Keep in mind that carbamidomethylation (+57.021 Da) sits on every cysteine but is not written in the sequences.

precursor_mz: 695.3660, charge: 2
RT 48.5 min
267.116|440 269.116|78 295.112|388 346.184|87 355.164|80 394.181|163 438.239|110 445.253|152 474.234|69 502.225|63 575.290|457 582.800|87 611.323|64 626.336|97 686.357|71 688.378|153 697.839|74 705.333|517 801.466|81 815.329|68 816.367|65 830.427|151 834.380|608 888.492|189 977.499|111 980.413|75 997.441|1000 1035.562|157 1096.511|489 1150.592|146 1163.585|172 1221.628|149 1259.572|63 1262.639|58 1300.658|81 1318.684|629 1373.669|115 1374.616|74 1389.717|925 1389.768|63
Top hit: APADFSIIHYAGK (confidence 0.99)
Modified residues: none; Chemical formula: C65H96N16O18; Mass error: +6.2 ppm; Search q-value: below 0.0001; Order not fixed by the main ion series: Y10-K13
Marked peaks:
* 1389.717 = p
* 1318.684 = y12
* 575.290 = y5
* 888.492 = y8
* 1035.562 = y9
* 688.378 = y6
* 1221.628 = y11
* 1150.592 = y10
* 438.239 = y4
* 801.466 = y7
* 1300.658 = y12-H2O
* 355.164 = b4
* 686.357 = p-H2O(2+)
* 474.234 = a5
* 611.323 = y11(2+)
* 502.225 = b5
Apparently also in the isolation window: MYVYEEMVNGR (2+, m/z 695.81): b2 295.112, y3 346.184, b3 394.181, y4 445.253, y6 705.333, b6 815.329, y7 834.380, y8 997.441, y9 1096.511, y10 1259.572

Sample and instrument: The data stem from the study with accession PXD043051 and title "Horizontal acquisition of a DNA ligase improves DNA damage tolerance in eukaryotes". Taxonomy: Adineta vaga. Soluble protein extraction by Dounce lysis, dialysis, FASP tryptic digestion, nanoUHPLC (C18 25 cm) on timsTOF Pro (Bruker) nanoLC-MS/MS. Sample conditions: material: whole animal soluble protein extract. Enzymatic digestion was performed using trypsin. Acquired on timsTOF Pro.